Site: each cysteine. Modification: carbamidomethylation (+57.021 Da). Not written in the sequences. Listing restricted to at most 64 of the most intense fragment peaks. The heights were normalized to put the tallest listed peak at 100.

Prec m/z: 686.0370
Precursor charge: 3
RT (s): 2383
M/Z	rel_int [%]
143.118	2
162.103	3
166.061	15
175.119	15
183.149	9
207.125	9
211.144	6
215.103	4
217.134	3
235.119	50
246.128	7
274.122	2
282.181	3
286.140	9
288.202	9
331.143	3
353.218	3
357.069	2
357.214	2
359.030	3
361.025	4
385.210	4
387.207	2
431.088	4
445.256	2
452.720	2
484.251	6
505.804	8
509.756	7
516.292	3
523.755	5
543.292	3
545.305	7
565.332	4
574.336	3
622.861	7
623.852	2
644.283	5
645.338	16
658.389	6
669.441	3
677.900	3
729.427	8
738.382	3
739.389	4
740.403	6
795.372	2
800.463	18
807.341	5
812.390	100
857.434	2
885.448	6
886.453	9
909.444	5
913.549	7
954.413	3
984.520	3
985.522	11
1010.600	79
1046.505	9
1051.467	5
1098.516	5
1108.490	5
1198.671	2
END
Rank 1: SAVERGPDPHPLAALGAEIR [secure, 99%]
Chemical formula: C89H146N28O28
Calculated monoisotopic mass: 2055.0861 Da
Precursor mass error: +1.5 ppm
Matched intensity: 67%
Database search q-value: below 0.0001
From protein: Tyrosine specific protein phosphatase (FRAAL1993, Q0RP91)
Location: 81-100
Organism: Frankia alni
Neutral mass: 2055.089 Da
Peak annotations: y1 = 175.119 | internal PL-CO = 183.149 | internal PH-CO = 207.125 | internal PL = 211.144 | internal PH = 235.119 | internal PLA = 282.181 | y2 = 288.202 | internal PLAA = 353.218 | internal PHPL = 445.256 | y10++ = 505.804 | internal PHPLA = 516.292 | b10++ = 523.755 | b5 = 543.292 | y5 = 545.305 | y11-H2O++ = 565.332 | y11++ = 574.336 | y12++ = 622.861 | y6 = 658.389 | y7 = 729.427 | y8 = 800.463 | b8 = 812.390 | b9 = 909.444 | y9 = 913.549 | y10 = 1010.600 | b10 = 1046.505

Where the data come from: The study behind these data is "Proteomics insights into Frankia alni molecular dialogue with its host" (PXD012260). The origin of the sample is Frankia alni ACN14a. Sample conditions: strain: ACN14a. Protease: trypsin. Acquisition was done on Q Exactive.